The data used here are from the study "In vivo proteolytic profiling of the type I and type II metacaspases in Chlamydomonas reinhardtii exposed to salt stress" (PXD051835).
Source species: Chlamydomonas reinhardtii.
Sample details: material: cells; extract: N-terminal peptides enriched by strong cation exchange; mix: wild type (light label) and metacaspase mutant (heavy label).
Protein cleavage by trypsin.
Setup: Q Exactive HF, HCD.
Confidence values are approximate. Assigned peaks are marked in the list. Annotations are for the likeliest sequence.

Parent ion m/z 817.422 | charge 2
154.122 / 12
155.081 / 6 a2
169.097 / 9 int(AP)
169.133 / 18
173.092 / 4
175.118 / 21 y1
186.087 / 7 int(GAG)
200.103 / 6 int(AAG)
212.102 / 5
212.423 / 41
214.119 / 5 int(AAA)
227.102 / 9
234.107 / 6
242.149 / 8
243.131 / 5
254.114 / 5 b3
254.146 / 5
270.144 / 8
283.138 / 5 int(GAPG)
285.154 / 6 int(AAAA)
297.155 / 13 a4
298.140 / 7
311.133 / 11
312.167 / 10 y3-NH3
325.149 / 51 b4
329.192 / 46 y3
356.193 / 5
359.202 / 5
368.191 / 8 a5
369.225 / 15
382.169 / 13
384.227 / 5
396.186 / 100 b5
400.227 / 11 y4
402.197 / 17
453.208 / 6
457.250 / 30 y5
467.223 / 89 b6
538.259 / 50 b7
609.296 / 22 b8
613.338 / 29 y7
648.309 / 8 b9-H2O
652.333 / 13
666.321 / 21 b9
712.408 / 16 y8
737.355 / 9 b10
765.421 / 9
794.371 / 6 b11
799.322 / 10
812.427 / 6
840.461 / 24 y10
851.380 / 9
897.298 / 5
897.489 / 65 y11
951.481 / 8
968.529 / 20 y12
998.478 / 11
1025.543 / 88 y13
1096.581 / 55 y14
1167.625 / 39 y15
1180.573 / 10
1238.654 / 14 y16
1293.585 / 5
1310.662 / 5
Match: (-17.03)-QAAAAAAAGAGGAVGVGAPGR, 0.99
Mods: cyclisation to pyroglutamate on the N-terminus
Elemental formula: C68H112N24O23
Theoretical neutral mass: 1632.8332 Da
Share of listed intensity explained: 75%
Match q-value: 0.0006
Organism: Chlamydomonas reinhardtii
Precursor neutral mass: 1632.829 Da
Order taken from the database: Q1-A3, G12-A13, G15-V16, P19-G20